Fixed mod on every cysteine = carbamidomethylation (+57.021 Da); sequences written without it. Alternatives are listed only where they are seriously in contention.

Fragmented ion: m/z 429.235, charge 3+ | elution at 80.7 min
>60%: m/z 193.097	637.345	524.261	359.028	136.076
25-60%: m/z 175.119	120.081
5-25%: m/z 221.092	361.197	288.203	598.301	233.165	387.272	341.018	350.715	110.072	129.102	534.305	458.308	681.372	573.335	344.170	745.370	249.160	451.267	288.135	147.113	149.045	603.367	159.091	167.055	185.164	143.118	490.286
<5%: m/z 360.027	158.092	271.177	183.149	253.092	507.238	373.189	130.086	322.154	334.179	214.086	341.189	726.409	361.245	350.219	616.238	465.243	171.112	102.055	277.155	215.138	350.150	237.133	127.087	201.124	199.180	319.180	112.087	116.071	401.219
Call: LVHDFTDAVIR
Confidence: 0.99
Modifications: none; Elemental formula: C58H92N16O17; Calculated monoisotopic mass: 1284.6826 Da; Explained intensity: 19%; Cleavages seen: 7 of 10; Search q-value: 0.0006; Species: Mus musculus; Order not shown by the fragments: L1-H3, F5-T6
Annotated peaks:
110.072	imm(H)
112.087	imm(R-NH3)
120.081	imm(F)
158.092	y(1)-NH3
175.119	y(1)
185.164	a(2)
271.177	y(2)-NH3
288.203	y(2)
350.219	b(3)
387.272	y(3)
458.308	y(4)
465.243	b(4)
573.335	y(5)

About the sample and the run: Sample origin: Mus musculus. Experimental condition: genotype: wild type; material: intestine; extract: integral membrane fraction (carbonate-extracted); time: adult. Digest: trypsin.